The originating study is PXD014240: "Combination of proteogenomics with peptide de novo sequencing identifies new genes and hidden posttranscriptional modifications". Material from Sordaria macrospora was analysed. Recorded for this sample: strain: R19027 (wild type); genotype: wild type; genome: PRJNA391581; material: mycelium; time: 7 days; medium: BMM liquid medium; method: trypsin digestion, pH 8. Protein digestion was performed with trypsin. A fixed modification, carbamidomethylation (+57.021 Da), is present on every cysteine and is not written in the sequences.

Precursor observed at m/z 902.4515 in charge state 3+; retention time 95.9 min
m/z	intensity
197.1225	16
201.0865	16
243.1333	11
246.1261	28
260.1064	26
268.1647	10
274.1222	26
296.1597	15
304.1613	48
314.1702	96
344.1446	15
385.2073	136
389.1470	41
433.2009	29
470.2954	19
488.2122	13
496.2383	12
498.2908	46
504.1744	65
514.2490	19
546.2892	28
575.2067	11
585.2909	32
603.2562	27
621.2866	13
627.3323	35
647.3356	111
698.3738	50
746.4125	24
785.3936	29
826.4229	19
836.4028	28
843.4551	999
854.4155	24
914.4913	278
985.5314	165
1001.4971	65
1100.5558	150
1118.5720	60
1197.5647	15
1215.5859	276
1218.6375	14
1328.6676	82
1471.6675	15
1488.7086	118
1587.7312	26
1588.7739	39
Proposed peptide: ALEAIEASSFVVCLDDAAPVTLEER (99%)
Mass error: +2.3 ppm; Cleavages seen: 18 of 24; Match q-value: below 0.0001; Protein's organism: Sordaria macrospora
Peak assignments: int(EA) at 201.0865, int(LE) at 243.1333, int(CL-28) at 246.1261, int(VC) at 260.1064, int(APV) at 268.1647, int(CL) at 274.1222, b3-18 at 296.1597, y2 at 304.1613, b3 at 314.1702, int(LDD) at 344.1446, b4 at 385.2073, int(CLD) at 389.1470, y3 at 433.2009, a5 at 470.2954, b5 at 498.2908, int(CLDD) at 504.1744, y4 at 546.2892, b6 at 627.3323, y5 at 647.3356, b7 at 698.3738, b8 at 785.3936, y7-17 at 826.4229, y7 at 843.4551, b9-18 at 854.4155, y8 at 914.4913, y9 at 985.5314, b10-18 at 1001.4971, y10 at 1100.5558, b11 at 1118.5720, y11-18 at 1197.5647, y11 at 1215.5859, y12 at 1328.6676, y13-17 at 1471.6675, y13 at 1488.7086